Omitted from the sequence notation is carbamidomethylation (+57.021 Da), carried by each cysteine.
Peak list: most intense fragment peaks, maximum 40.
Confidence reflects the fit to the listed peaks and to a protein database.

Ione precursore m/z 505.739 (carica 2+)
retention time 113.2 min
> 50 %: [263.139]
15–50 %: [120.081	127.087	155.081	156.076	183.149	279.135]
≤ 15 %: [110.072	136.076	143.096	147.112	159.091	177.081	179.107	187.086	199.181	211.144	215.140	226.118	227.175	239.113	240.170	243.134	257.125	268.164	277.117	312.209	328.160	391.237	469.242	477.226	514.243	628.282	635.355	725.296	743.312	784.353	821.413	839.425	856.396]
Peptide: GPLDNWATH
How sure: 99%
Chemical formula: C45H63N13O14 | Backbone bonds with an ion: 8 of 8 | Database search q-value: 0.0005 | Order taken from the database: none
Labelled peaks: 156.076 -> y1, 257.125 -> y2, 328.160 -> y3, 514.243 -> y4, 628.282 -> y5, 743.312 -> y6, 856.396 -> y7, 477.226 -> y8²⁺, 155.081 -> b2, 268.164 -> b3, 239.113 -> y2-H2O, 725.296 -> y6-H2O, 127.087 -> a2, 240.170 -> a3, 183.149 -> PL-CO internal, 211.144 -> PL internal, 110.072 -> Imm-H, 159.091 -> Imm-W

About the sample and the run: Material from Physcomitrium patens was analysed. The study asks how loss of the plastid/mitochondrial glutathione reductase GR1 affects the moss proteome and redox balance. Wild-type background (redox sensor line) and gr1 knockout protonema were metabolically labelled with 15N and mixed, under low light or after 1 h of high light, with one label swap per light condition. The sample: material: protonema; treatment: high light; time: 1 h; mixed genotypes: wild type background (plastid roGFP2 sensor line) and gr1 knockout. Digestion: trypsin. The measurements used Q Exactive as the mass spectrometer and HCD for fragmentation.